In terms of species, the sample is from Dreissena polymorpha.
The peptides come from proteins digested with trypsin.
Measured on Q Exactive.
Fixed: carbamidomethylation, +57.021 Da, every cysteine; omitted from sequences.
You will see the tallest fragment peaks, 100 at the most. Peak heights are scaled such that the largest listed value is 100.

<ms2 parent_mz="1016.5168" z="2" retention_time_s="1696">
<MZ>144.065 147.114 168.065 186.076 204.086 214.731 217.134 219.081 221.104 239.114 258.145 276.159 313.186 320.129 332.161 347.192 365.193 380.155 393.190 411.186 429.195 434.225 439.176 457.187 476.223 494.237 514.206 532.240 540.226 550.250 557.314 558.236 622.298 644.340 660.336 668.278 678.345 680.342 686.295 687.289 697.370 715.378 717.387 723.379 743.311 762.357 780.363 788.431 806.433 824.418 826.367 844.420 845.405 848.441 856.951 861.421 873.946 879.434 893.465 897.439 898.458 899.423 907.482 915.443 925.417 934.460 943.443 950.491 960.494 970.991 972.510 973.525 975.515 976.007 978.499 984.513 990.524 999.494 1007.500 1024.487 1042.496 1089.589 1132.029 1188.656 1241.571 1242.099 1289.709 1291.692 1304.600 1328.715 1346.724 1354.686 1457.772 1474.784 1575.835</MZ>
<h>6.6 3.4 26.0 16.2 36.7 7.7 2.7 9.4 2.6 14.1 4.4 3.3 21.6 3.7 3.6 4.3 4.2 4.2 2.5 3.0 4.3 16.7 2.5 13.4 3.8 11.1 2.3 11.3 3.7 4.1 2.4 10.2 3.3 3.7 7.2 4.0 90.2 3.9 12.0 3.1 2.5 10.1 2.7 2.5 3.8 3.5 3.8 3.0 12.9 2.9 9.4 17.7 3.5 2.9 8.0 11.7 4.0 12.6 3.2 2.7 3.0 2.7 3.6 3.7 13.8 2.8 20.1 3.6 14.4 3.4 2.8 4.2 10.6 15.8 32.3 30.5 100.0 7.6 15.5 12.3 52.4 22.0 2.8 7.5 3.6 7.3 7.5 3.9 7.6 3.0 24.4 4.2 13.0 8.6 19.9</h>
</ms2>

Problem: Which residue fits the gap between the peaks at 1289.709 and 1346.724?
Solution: The spacing comes out at 57.015. That corresponds to glycine (G), residue mass 57.021.

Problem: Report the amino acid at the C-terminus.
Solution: K = lysine.

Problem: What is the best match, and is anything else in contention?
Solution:
  M[Oxidation]ATHTQGTVVPSKPFSAEK: near certain

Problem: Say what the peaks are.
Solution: 990.52 is y9+; 678.35 is y6+; 1042.50 is b10+; 978.50 is b10-CH4SO+; 984.51 is precursor-CH4SO++; 1346.72 is y13+; 1089.59 is y10+; 313.19 is internal-PSK; 943.44 is b9+; 1575.84 is y15+; 434.23 is y4+; 1007.50 is precursor-H2O++; 239.11 is internal-TH; 925.42 is b9-H2O+; 457.19 is b4+; 1457.77 is y14-NH3+; 806.43 is y7+; 879.43 is b9-CH4SO+; 1024.49 is b10-H2O+; 686.30 is b6+; 532.24 is internal-PFSAE; 494.24 is b5-CH4SO+; 558.24 is b5+; 826.37 is b8-H2O+; 219.08 is b2+; 1474.78 is y14+; 856.95 is y16++; 1188.66 is y11+; 1289.71 is y12+; 660.34 is y6-H2O+; 258.15 is y2-H2O+; 347.19 is y3+; 1354.69 is b13+; 668.28 is b6-H2O+; 743.31 is b7+; 780.36 is b8-CH4SO+; 540.23 is b5-H2O+; 320.13 is b3+; 644.34 is internal-PSKPFS; 907.48 is y17++; 332.16 is internal-PFS; 147.11 is y1+; 276.16 is y2+; 622.30 is b6-CH4SO+; 893.47 is y8+; 898.46 is y17-H2O++; 1328.72 is y13-H2O+; 788.43 is y15++; 848.44 is y16-NH3++; 972.51 is y9-H2O+; 934.46 is b18-H2O++; 221.10 is internal-TH-H2O; 393.19 is b4-CH4SO+; 439.18 is b4-H2O+